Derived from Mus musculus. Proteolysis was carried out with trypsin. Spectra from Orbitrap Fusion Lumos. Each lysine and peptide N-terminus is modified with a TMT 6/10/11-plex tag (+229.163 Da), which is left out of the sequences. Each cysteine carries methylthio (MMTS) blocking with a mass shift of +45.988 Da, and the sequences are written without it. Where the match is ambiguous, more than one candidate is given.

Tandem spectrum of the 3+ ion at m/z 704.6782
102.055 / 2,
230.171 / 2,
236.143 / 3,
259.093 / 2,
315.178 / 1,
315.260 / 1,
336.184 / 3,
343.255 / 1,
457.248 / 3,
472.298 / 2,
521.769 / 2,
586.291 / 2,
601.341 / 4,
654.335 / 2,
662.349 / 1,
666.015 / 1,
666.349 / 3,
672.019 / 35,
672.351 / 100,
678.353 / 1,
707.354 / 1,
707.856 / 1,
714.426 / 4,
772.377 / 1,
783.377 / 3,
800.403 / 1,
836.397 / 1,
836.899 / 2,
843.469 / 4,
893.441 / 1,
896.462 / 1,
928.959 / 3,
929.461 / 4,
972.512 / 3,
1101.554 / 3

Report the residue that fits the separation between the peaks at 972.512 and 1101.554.
gap=129.042; residue=glutamate (E); residue mass=129.043

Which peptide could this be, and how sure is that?
IEELEEEIEAERAS[Phospho]R, good, 90%

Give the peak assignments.
b(1) +I at 343.255 | b(2) +E at 472.298 | b(3) +E at 601.341 | b(4) +L at 714.426 | b(5) +E at 843.469 | b(6) +E at 972.512 | b(7) +E at 1101.554 | y(3)-H3PO4 at 315.178 | y(4)-H3PO4²⁺ at 236.143 | y(6)-H3PO4²⁺ at 336.184 | y(7)-H3PO4 at 800.403 | y(8)-H3PO4²⁺ at 457.248 | y(9)-H3PO4²⁺ at 521.769 | y(10)-H3PO4²⁺ at 586.291 | y(12)-H3PO4²⁺ at 707.354 | y(14)-H3PO4²⁺ at 836.397 | a(1) at 315.260 | precursor-H3PO4³⁺ at 672.019 | E immonium at 102.055 | whole tag at 230.171 | y(12)-H3PO4²⁺ 13C at 707.856 | y(14)-H3PO4²⁺ 13C at 836.899

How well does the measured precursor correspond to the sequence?
By calculation the m/z is 704.6735, which means an error of +6.7 ppm.